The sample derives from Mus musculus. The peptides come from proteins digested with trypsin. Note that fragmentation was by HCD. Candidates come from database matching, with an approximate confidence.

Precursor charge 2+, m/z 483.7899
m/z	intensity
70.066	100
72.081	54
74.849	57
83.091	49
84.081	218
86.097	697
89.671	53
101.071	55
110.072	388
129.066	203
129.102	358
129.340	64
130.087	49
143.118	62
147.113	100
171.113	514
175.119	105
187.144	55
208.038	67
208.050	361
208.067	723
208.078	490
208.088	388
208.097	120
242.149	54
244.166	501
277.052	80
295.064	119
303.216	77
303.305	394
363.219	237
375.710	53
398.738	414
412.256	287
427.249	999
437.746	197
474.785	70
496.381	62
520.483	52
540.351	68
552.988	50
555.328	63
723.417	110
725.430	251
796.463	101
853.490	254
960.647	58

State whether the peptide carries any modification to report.
Negative.

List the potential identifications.
LGAGQKPAPK
Match confidence: very high, 99%

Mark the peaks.
427.249 is y9 2+ | 86.097 is imm L/I | 171.113 is b2 | 244.166 is y2 | 398.738 is y8 2+ | 129.102 is y1-H2O | 412.256 is y4 | 853.490 is y9 | 725.430 is y7 | 363.219 is y7 2+ | 84.081 is imm K-NH3 | 129.066 is int(GA) | 723.417 is b8 | 796.463 is y8 | 147.113 is y1 | 70.066 is imm P | 474.785 is precursor-H2O 2+ | 540.351 is y5 | 555.328 is b6 | 143.118 is a2 | 101.071 is imm Q | 242.149 is b3 | 130.087 is y1-NH3

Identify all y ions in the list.
y1, y2, y4, y5, y7, y8 and y9.

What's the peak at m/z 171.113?
m/z 171.113 is identified as b2, representing the first 2 residues (LG), charge 1+.

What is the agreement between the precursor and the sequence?
Computed m/z 483.7902, giving -0.6 ppm error.